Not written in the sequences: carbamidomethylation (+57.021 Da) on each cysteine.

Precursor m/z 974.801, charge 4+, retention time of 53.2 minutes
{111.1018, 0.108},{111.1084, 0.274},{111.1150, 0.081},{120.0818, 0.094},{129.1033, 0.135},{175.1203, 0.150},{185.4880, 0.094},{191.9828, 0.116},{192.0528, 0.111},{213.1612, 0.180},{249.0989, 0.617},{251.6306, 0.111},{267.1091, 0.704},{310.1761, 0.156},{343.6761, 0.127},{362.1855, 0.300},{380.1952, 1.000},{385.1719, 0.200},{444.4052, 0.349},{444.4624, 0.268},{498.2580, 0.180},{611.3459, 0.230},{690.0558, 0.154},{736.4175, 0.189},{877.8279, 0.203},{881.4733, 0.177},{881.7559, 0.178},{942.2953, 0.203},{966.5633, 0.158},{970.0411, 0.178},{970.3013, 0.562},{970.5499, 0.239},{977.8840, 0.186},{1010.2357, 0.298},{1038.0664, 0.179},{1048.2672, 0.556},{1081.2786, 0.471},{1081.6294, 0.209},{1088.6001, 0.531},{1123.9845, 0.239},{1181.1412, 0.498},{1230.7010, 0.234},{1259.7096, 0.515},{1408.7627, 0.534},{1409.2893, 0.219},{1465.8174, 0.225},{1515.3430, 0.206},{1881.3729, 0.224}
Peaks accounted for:
  175.1203 y1 +R
  881.4733 y13++
  1038.0664 y16++ +SII
  1088.6001 y17++ +T
  1181.1412 y19++ +GK
  1230.7010 y20++ +V
  1408.7627 y24++
  1010.2357 y26+++ +VI
  942.2953 y32++++
  267.1091 b2 +EH
  380.1952 b3 +L
  966.5633 b8
  249.0989 b2-H2O
  362.1855 b3-H2O
  736.4175 b6-H2O
  970.0411 precursor-H2O++++
  970.3013 precursor-NH3++++
  213.1612 int VL
  120.0818 immonium F
  970.5499 precursor-NH3++++ isotope
Putative peptide: EHLFKVLVIGELGVGKTSIIKRYVHQLFSQHYR with an M+1 precursor
ID confidence: medium
Next best: EHLFKVLVIGELGVGKTSIIKRYVHQ[+0.9840]LFSQHYR (very low); EHLFKVLVIGELGVGKTSIIKRYVHQLFSQ[+0.9840]HYR (very low)
From protein: Ras-related protein Rab-32 (RAB32, Q13637); Protein's organism: Homo sapiens; Neutral mass: 3895.175 Da (M+1 peak)

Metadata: Derived from Homo sapiens. Enzyme: trypsin. Fragmentation was done with HCD.